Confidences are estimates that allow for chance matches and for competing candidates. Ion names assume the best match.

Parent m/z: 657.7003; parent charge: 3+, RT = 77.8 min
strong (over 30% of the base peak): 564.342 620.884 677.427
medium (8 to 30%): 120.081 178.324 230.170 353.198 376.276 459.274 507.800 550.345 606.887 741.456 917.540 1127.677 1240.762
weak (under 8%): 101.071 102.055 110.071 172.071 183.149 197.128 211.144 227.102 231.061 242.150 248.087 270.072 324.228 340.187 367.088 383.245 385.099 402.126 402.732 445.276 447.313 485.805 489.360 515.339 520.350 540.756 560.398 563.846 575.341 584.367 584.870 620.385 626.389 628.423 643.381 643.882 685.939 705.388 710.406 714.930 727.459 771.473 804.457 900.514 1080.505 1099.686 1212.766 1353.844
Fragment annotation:
101.071	Q immonium
120.081	F immonium
172.071	int. NG
183.149	int. LP-CO
211.144	int. LP
230.170	cleaved tag
231.061	y2-NH3
242.150	int. LQ
248.087	y2
324.228	int. LPL
353.198	b4++
402.126	y4-NH3
402.732	b5++
459.274	b6++
507.800	b7++
564.342	b8++
620.884	b9++
677.427	b10++
705.388	b4
741.456	b11++
804.457	b5
900.514	b6-NH3
917.540	b6
1099.686	a8
1127.677	b8
1212.766	a9
1240.762	b9
1353.844	b10
Candidate peptides:
- [TMT6plex]-GRFDVLPLLLQANGND	0.99
Modifications: a TMT 6/10/11-plex tag on the N-terminus; Monoisotopic mass: 1970.0788 Da; Explained intensity: 69%; Measured neutral mass: 1970.079 Da; Specificity: one end was not made by the enzyme; Residues whose order the peaks leave open: G1-D4, A12-G14, N15-D16

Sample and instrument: This sample is of Mus musculus origin. Conditions of this sample: strain: C57BL/6J; material: quadriceps muscle; extract: TiO2 phosphopeptide enrichment (acetyl-lysine flow-through); sex: female; mixed groups: young, aged, aged + Corylin, pooled reference. Digestion enzyme: trypsin. Acquisition instrument: Orbitrap Fusion Lumos.